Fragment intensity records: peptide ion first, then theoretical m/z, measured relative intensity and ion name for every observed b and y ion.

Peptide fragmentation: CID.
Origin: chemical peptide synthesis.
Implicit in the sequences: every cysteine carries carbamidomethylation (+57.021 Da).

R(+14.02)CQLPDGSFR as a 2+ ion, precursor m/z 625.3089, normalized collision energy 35
322.187   1 y2+,
459.213   2 b3+,
460.235   1 y8++,
466.241   100 y4+,
540.251   2 y9++,
572.297   10 b4+,
581.268   2 y5+,
669.350   1 b5+,
678.321   7 y6+,
784.377   97 b6+,
791.405   3 y7+,
841.398   2 b7+,
919.463   2 y8+,
928.431   5 b8+,
1075.499   6 b9+,
1079.494   4 y9+

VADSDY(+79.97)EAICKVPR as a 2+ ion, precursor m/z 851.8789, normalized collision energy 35
272.172   37 y2+,
286.140   1 b3+,
371.240   23 y3+,
373.172   4 b4+,
422.247   1 y7++,
486.768   1 y8++,
488.199   6 b5+,
499.335   17 y4+,
608.283   20 y9++,
659.366   100 y5+,
665.797   10 y10++,
666.763   3 b11++,
709.313   100 y11++,
716.297   1 b12++,
731.228   6 b6+,
764.823   2 b13++,
766.826   53 y12++,
772.450   33 y6+,
802.345   26 y13++,
843.487   47 y7+,
860.271   3 b7+,
931.308   19 b8+,
972.530   24 y8+,
1044.392   17 b9+,
1204.423   7 b10+,
1215.559   26 y9+,
1330.586   5 y10+,
1332.518   12 b11+,
1417.618   5 y11+,
1431.586   46 b12+,
1528.639   4 b13+,
1532.645   3 y12+

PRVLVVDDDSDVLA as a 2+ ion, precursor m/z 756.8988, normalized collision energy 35
254.161   4 b2+,
302.207   4 y3+,
353.230   4 b3+,
417.234   3 y4+,
466.314   8 b4+,
504.266   2 y5+,
505.269   2 b9++,
548.785   6 b10++,
565.382   22 b5+,
606.299   90 b11++,
619.293   4 y6+,
655.833   100 b12++,
664.450   23 b6+,
708.372   2 y13++,
712.375   65 b13++,
734.320   8 y7+,
779.477   17 b7+,
849.347   3 y8+,
894.504   11 b8+,
948.416   8 y9+,
1009.531   10 b9+,
1047.484   1 y10+,
1096.563   5 b10+,
1211.590   27 b11+,
1259.637   1 y12+,
1310.659   39 b12+